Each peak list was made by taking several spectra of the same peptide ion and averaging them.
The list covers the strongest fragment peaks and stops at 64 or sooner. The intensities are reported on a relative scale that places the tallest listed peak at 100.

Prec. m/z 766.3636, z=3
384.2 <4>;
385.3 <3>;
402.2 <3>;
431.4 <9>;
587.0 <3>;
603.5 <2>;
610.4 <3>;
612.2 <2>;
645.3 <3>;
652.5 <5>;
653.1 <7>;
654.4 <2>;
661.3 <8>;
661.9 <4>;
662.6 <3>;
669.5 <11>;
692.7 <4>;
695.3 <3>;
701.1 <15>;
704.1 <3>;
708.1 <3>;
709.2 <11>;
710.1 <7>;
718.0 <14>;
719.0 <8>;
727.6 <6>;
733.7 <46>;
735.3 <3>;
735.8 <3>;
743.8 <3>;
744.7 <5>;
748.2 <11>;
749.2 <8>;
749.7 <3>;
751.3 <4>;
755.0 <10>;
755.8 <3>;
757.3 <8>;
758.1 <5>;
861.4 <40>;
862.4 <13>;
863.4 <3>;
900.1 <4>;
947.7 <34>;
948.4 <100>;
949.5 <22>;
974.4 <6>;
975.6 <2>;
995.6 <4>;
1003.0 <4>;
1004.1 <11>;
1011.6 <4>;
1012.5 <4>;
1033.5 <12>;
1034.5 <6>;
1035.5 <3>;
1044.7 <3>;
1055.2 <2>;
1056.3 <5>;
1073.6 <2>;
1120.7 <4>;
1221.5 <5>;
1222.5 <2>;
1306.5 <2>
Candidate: WSQPPTCLHACVIPEDIMEK (firm)
PTMs: none; Elemental formula: C101H157N25O30S3; Theoretical neutral mass: 2296.0690 Da; Share of listed intensity explained: 40%
Explained peaks:
384.2 <4> <b3-H2O>;
385.3 <3> <?>;
402.2 <3> <b3>;
431.4 <9> <y7++>;
587.0 <3> <?>;
603.5 <2> <?>;
610.4 <3> <?>;
612.2 <2> <?>;
645.3 <3> <?>;
652.5 <5> <?>;
653.1 <7> <?>;
654.4 <2> <?>;
661.3 <8> <?>;
661.9 <4> <?>;
662.6 <3> <?>;
669.5 <11> <y18-H2O+++ or a6>;
692.7 <4> <?>;
695.3 <3> <?>;
701.1 <15> <?>;
704.1 <3> <?>;
708.1 <3> <?>;
709.2 <11> <?>;
710.1 <7> <?>;
718.0 <14> <?>;
719.0 <8> <?>;
727.6 <6> <?>;
733.7 <46> <?>;
735.3 <3> <?>;
735.8 <3> <?>;
743.8 <3> <?>;
744.7 <5> <?>;
748.2 <11> <?>;
749.2 <8> <?>;
749.7 <3> <?>;
751.3 <4> <?>;
755.0 <10> <?>;
755.8 <3> <?>;
757.3 <8> <?>;
758.1 <5> <?>;
861.4 <40> <y7>;
862.4 <13> <y7 isotope>;
863.4 <3> <?>;
900.1 <4> <y16++>;
947.7 <34> <?>;
948.4 <100> <y17++>;
949.5 <22> <?>;
974.4 <6> <y8>;
975.6 <2> <y8 isotope>;
995.6 <4> <?>;
1003.0 <4> <?>;
1004.1 <11> <?>;
1011.6 <4> <b18++>;
1012.5 <4> <y18++>;
1033.5 <12> <b9-NH3>;
1034.5 <6> <b9-NH3 isotope>;
1035.5 <3> <?>;
1044.7 <3> <?>;
1055.2 <2> <?>;
1056.3 <5> <?>;
1073.6 <2> <y9>;
1120.7 <4> <?>;
1221.5 <5> <?>;
1222.5 <2> <?>;
1306.5 <2> <?>

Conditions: Derived from Rattus norvegicus. For these spectra the fragmentation method was CID. The fragment scans are low resolution (about ±0.5 m/z).